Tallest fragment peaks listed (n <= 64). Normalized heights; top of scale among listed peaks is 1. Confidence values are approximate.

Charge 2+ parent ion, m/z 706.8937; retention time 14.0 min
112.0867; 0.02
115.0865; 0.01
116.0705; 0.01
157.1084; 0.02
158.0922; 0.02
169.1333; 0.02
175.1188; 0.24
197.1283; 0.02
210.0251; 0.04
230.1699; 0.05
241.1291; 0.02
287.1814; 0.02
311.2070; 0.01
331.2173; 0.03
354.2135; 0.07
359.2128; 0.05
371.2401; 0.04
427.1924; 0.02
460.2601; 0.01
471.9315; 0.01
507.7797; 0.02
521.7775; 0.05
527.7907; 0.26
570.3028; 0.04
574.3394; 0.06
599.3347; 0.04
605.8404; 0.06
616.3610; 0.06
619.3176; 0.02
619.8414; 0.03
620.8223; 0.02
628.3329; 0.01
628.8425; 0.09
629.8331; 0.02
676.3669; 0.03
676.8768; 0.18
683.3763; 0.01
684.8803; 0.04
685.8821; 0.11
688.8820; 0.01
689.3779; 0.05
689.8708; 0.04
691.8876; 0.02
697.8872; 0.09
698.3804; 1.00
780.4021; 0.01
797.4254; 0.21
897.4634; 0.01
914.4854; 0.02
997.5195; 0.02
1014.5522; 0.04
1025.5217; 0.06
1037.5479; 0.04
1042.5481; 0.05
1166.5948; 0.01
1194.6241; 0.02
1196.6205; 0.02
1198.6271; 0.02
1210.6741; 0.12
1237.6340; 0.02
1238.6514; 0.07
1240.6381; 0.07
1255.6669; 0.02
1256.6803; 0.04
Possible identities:
1) (tmt)-ETRPGSGQPVR (99%)
Molecular formula: C56[13C]4H102N19[15N]O19
Monoisotopic mass: 1411.7735 Da
Precursor error: -0.4 ppm
Matched intensity: 66%
Bond coverage: 7 of 10
Source protein: Putative protein-lysine deacylase ABHD14B (Abhd14b, Q8VCR7)
Position in protein: 22-32
Species: Mus musculus
Residues whose order the peaks leave open: P4-G7
Ion assignments:
m/z 112.0867: Imm-R-NH3
m/z 157.1084: y1-H2O
m/z 158.0922: y1-NH3
m/z 169.1333: PV-CO internal
m/z 175.1188: y1
m/z 197.1283: PV internal
m/z 230.1699: intact tag
m/z 331.2173: a1
m/z 354.2135: y3-NH3
m/z 359.2128: b1
m/z 371.2401: y3
m/z 427.1924: PGSGQ internal
m/z 460.2601: b2
m/z 521.7775: b8 2+
m/z 527.7907: y10 2+
m/z 570.3028: b9 2+
m/z 599.3347: b3-NH3
m/z 616.3610: b3
m/z 619.8414: b10 2+
m/z 697.8872: parent-H2O 2+
m/z 698.3804: parent-NH3 2+
m/z 780.4021: y8-NH3
m/z 797.4254: y8
m/z 897.4634: b7-NH3
m/z 914.4854: b7
m/z 1014.5522: a8
m/z 1025.5217: b8-NH3
m/z 1037.5479: y10-NH3
m/z 1042.5481: b8

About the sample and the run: The sample was obtained from Mus musculus. Sample details: strain: C57BL/6N; sex: male and female mixed in TMT set. Digestion enzyme: trypsin. The measurements used Orbitrap Exploris 240 as the mass spectrometer and HCD for fragmentation.